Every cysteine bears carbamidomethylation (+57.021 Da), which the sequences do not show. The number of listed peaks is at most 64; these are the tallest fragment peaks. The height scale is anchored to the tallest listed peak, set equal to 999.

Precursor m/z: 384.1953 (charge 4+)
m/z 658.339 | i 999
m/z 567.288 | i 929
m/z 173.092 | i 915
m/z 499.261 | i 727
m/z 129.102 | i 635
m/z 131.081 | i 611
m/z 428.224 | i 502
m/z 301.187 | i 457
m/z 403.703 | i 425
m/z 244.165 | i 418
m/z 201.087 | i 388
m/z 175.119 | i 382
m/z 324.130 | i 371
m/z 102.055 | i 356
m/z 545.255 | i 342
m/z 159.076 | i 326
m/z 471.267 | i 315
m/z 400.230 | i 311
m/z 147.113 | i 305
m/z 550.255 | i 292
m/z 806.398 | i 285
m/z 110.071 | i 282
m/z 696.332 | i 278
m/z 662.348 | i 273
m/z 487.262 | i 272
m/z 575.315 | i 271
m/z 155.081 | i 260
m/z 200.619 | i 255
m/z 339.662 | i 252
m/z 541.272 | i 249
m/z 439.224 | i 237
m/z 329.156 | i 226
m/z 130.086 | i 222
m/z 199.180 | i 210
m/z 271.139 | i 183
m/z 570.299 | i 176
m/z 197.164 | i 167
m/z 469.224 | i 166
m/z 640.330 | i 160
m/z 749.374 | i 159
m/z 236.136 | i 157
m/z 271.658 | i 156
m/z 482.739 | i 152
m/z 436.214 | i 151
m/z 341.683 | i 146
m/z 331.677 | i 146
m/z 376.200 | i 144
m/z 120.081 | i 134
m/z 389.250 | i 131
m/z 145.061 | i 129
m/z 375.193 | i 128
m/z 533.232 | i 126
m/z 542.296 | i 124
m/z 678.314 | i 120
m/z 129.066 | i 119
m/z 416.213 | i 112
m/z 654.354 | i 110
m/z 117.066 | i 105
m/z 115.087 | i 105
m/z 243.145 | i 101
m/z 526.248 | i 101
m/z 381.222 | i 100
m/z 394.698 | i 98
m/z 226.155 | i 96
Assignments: 499.261 is b5, 129.102 is y1-18, 428.224 is b4, 403.703 is y8^2, 102.055 is Imm-E, 471.267 is a5, 400.230 is a4, 147.113 is y1, 806.398 is y8, 662.348 is y6, 575.315 is y5, 439.224 is y9^2, 329.156 is b3, 130.086 is y1-17, 570.299 is b6, 749.374 is y7, 482.739 is y10^2, 331.677 is y6^2, 389.250 is y3, 375.193 is y7^2, 394.698 is y8-18^2
Candidates, best first:
* DRGVAASAGSSGENKK	confident
Modifications: none
Molecular formula: C60H104N22O25
Theoretical neutral mass: 1532.7543 Da
Share of listed intensity explained: 35%
Cleavages seen: 11 of 15
Protein match: Replication factor C subunit 4 (RFC4, P35249)
Protein positions: 19-34
Organism: Homo sapiens

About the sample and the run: Taxonomy: Homo sapiens. Enzymatic digestion was performed using trypsin. Fragment ions were generated by HCD.